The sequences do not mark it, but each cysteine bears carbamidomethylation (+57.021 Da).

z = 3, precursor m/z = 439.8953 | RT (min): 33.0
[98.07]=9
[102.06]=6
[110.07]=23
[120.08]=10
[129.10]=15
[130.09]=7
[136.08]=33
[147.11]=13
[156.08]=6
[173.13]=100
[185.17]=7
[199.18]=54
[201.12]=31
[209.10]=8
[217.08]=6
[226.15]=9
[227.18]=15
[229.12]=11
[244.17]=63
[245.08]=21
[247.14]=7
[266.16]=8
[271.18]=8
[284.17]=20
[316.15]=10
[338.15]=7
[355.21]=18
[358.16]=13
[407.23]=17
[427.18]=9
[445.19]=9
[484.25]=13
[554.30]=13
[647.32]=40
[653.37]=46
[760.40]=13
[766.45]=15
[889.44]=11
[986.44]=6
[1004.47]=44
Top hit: ISIDEIYEAHK, probability 0.99
Modifications: none | Formula: C59H92N14O20 | Monoisotopic mass: 1316.6612 Da | Cleavages seen: 9 of 10 | Species: Anaerostipes caccae | Observed mass: 1316.664 Da
Interpreted peaks: 173.13 = a2, 1004.47 = y8, 647.32 = y5, 136.08 = Imm-Y, 201.12 = b2, 110.07 = Imm-H, 245.08 = internal DE, 284.17 = y2, 355.21 = y3, 129.10 = y1-H2O, 484.25 = y4, 358.16 = internal IDE, 760.40 = y6, 147.11 = y1, 889.44 = y7, 229.12 = internal ID, 316.15 = internal SID, 445.19 = internal SIDE, 266.16 = y2-H2O, 209.10 = internal AH, 130.09 = y1-NH3, 338.15 = internal EAH, 102.06 = Imm-E, 217.08 = internal DE-CO
Likely interfering peptide: IIVFYPK/2 at m/z 440.27, with 227.18 = b2, 244.17 = y2, 407.23 = y3, 554.30 = y4, 653.37 = y5, 766.45 = y6

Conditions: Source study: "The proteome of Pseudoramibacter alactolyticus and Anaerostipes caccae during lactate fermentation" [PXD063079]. The study covers Anaerostipes caccae and Pseudoramibacter alactolyticus. Sample conditions: material: cells; time: mid-exponential phase. The digest was prepared with trypsin. MS2 spectra: HCD, acquired on Q Exactive.